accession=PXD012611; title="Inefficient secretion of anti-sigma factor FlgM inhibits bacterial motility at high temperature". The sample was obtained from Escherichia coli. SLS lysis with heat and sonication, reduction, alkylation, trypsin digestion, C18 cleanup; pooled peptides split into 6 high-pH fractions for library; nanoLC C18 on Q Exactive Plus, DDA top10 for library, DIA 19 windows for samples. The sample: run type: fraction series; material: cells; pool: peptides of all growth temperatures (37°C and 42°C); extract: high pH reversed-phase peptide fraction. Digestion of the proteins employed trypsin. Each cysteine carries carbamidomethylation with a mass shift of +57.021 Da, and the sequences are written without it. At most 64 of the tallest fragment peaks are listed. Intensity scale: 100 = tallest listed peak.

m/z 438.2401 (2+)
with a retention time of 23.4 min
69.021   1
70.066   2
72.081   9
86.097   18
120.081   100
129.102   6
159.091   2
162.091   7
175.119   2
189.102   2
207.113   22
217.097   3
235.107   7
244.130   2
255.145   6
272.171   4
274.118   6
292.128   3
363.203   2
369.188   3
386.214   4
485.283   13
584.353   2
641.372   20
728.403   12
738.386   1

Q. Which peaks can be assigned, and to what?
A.
imm. P: 70.066
imm. V: 72.081
imm. F: 120.081
y1: 175.119
a2: 207.113
b2-H2O: 217.097
b2: 235.107
SGV internal: 244.130
y2-NH3: 255.145
y2: 272.171
b3-H2O: 274.118
b3: 292.128
y3-NH3: 369.188
y3: 386.214
y4: 485.283
y5: 584.353
y6: 641.372
y7: 728.403

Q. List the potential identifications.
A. {"FSGVVNPR": "99%"}

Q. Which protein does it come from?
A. Flagellar L-ring protein (flgH, P0A6S1), residues 180 to 187.

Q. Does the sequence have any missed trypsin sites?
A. There are none.

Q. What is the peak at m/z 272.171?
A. Peak at m/z 272.171, assigned y2: the last 2 residues (PR), charge 1+.

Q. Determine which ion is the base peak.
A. What appears at m/z 120.081 is imm. F, namely the immonium ion of phenylalanine.